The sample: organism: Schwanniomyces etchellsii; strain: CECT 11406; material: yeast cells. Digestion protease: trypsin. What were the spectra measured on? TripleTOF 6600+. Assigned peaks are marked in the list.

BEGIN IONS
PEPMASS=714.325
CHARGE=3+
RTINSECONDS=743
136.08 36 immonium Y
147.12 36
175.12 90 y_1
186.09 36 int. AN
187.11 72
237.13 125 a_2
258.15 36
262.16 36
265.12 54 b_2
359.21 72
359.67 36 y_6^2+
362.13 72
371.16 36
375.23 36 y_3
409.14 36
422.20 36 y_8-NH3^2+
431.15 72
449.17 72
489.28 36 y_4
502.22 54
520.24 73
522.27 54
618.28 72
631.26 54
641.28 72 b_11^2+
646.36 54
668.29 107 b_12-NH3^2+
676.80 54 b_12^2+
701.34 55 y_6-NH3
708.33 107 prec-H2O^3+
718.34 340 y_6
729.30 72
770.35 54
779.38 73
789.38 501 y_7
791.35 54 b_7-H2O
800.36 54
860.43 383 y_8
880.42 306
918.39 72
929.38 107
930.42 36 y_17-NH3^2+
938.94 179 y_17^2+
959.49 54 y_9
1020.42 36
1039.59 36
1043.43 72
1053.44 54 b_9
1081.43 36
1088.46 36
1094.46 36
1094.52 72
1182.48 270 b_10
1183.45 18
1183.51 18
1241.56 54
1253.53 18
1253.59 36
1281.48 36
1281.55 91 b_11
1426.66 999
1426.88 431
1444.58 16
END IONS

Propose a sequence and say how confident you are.
TYSEAKEEDEVAANDNLSR 0.99
Apparently also in the isolation window: SVM(+15.99)DVTAADYPSR (2+), giving 187.11 [b_2], 449.17 [b_4], 522.27 [y_4], 880.42 [y_8], 1094.52 [y_10], 1241.56 [y_11]